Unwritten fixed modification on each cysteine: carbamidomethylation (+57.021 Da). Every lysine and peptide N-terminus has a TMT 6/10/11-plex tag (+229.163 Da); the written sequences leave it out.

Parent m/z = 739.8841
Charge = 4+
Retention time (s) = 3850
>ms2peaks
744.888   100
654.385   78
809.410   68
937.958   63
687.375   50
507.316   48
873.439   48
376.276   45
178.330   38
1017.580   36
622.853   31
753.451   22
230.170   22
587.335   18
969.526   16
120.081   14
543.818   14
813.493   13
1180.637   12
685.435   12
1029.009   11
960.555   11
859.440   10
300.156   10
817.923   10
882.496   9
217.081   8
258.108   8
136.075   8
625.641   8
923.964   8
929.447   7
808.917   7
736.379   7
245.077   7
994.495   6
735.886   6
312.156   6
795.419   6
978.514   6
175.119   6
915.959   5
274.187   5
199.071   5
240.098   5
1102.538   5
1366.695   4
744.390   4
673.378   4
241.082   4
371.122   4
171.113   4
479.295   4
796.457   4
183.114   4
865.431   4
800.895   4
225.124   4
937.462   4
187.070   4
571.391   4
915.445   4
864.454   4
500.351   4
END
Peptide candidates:
#1 KQQNESAEDEQELSEVFMK: very strong
Modifications: only the fixed ones; Elemental formula: C118[13C]12H209N28[15N]3O44S; Matched intensity: 72%; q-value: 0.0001; Source protein: DNA-directed RNA polymerase II subunit RPB4 (POLR2D, O15514); Neutral mass: 2955.507 Da
Interpreted peaks:
* 744.89 = b(9) 2+
* 654.39 = y(3)
* 809.41 = b(10) 2+
* 937.96 = b(12) 2+
* 687.38 = b(8) 2+
* 507.32 = y(2)
* 873.44 = b(11) 2+
* 376.28 = y(1)
* 622.85 = b(7) 2+
* 753.45 = y(4)
* 230.17 = cleaved tag
* 587.34 = b(6) 2+
* 969.53 = y(6)
* 120.08 = imm(F)
* 543.82 = b(5) 2+
* 1029.01 = b(14)-H2O 2+
* 882.50 = y(5)
* 217.08 = ES internal
* 258.11 = EQ internal
* 929.45 = b(12)-NH3 2+
* 736.38 = b(9)-NH3 2+
* 245.08 = ED internal
* 994.50 = b(13) 2+
* 735.89 = b(9)-H2O 2+
* 199.07 = ES-H2O internal
* 240.10 = EQ-H2O internal
* 1102.54 = b(15) 2+
* 479.30 = b(4) 2+
* 800.90 = b(10)-NH3 2+

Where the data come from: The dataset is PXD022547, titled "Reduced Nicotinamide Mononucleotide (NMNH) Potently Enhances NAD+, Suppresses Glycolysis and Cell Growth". organism=Homo sapiens. Conditions of this sample: material: cultured cells. Protein cleavage by trypsin. Which instrument and fragmentation? Orbitrap Fusion Lumos and HCD.